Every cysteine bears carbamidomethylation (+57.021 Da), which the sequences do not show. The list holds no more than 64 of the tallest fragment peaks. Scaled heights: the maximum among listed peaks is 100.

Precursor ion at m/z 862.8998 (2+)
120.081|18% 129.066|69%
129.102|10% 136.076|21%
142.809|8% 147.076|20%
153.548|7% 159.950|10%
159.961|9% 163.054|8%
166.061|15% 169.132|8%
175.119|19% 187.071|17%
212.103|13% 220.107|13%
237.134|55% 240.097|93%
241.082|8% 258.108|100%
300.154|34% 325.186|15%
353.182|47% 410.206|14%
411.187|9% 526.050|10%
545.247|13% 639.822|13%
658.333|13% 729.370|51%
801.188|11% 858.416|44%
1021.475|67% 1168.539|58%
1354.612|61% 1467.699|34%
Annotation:
  120.081 F immonium
  136.076 Y immonium
  175.119 y1
  187.071 int GE
  240.097 b2-H2O
  241.082 b2-NH3
  258.108 b2
  300.154 int LGE
  353.182 b3-H2O
  410.206 b4-H2O
  411.187 b4-NH3
  545.247 y4
  658.333 y5
  729.370 y6
  858.416 y7
  1021.475 y8
  1168.539 y9
  1354.612 y11
  1467.699 y12
Sequence: EQLGEFYEALD[Dehydrated]CLR - 0.90
Elemental formula: C76H113N19O25S | Precursor mass error: -1.5 ppm | Bonds covered: 9 of 13 | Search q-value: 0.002 | Observed mass: 1723.785 Da

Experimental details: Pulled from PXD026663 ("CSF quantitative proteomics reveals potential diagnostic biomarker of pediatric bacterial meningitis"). Biological source: Homo sapiens. Label-free proteomics of cerebrospinal fluid from children with bacterial meningitis, viral meningitis and non-infected hospital controls. The aim is to find proteins that distinguish bacterial meningitis from the other groups as diagnostic biomarkers. The sample: material: cerebrospinal fluid. Proteins were cut into peptides with trypsin. The instrument was Q Exactive. Peaks come from MaxQuant's processed lists, in which most multiply charged fragments are given as 1+.